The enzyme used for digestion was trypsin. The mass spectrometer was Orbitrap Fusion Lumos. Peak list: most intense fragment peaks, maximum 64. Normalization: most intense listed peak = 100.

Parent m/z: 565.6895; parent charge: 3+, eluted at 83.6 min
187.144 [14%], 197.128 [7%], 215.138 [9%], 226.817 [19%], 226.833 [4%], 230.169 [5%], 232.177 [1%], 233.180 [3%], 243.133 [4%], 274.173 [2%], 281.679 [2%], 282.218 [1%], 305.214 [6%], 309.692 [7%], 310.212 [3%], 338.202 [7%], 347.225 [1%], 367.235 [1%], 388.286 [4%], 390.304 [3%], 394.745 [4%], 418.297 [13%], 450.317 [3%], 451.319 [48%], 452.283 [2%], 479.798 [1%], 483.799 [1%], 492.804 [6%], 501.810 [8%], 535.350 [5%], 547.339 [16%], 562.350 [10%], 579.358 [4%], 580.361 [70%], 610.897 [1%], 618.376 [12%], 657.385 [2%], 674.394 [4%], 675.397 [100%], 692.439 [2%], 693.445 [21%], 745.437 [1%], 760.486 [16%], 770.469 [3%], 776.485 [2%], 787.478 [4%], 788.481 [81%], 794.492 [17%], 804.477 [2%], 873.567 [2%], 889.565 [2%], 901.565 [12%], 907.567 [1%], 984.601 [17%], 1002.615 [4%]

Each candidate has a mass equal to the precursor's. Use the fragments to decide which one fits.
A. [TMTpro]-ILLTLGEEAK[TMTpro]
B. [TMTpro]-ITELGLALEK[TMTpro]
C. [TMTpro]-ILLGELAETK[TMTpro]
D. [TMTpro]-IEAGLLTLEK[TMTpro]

Option D, [TMTpro]-IEAGLLTLEK[TMTpro].

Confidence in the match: 99%
Ion assignments: 451.319 y_1 | 580.361 y_2 | 693.445 y_3 | 347.225 y_3^2+ | 794.492 y_4 | 418.297 b_1 | 547.339 b_2 | 618.376 b_3 | 675.397 b_4 | 788.481 b_5 | 901.565 b_6 | 1002.615 b_7 | 562.350 y_2-H2O | 281.679 y_2-H2O^2+ | 776.485 y_4-H2O | 889.565 y_5-H2O | 657.385 b_4-H2O | 770.469 b_5-H2O | 984.601 b_7-H2O | 390.304 a_1 | 760.486 a_5 | 873.567 a_6 | 187.144 internal-LT-CO | 197.128 internal-LT-H2O | 215.138 internal-LT | 243.133 internal-LE | 305.214 whole tag